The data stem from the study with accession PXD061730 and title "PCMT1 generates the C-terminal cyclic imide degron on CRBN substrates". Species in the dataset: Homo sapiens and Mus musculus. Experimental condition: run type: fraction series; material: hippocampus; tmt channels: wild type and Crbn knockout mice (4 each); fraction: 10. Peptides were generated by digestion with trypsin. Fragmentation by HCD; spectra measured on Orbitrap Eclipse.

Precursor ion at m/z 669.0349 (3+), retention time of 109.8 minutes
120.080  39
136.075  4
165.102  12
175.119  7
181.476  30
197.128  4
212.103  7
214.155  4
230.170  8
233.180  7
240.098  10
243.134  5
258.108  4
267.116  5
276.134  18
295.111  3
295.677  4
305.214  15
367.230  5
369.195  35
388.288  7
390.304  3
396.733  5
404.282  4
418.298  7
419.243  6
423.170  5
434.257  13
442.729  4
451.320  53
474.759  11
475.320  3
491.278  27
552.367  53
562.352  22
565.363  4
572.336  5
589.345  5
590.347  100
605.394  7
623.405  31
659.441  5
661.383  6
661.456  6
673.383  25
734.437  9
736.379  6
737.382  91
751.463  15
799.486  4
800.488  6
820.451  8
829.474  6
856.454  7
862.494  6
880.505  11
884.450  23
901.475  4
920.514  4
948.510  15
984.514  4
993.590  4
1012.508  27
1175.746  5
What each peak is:
y1 +K(tmtpro)	451.320
y2 +T	552.367
y3 +A	623.405
y4 +Q	751.463
y5 +E	880.505
y6 +I	993.590
b1 +(tmtpro)-E	434.257
b2 +G	491.278
b3 +V	590.347
b4 +M(ox)	737.382
b5 +F	884.450
b6 +Q	1012.508
y3-H2O	605.394
y4-NH3	734.437
y4-H2O^2+	367.230
y5-H2O	862.494
b3-H2O	572.336
b4-CH4SO	673.383
b5-CH4SO	820.451
b6-CH4SO	948.510
a3	562.352
a5	856.454
a6	984.514
int. EQ-H2O	240.098
int. IE	243.134
int. EQ	258.108
int. M(ox)F-CO	267.116
int. FQ	276.134
int. M(ox)F	295.111
int. M(ox)FQ	423.170
Imm-F	120.080
intact tag	305.214
Assignment: (tmtpro)-EGVM(ox)FQIEQATK(tmtpro) [firm, 99%]
Molecular formula: C76[13C]14H147N17[15N]4O27S
Monoisotopic mass: 2004.0847 Da
Mass error: -0.9 ppm
Explained intensity: 74%
Cleavages seen: 11 of 11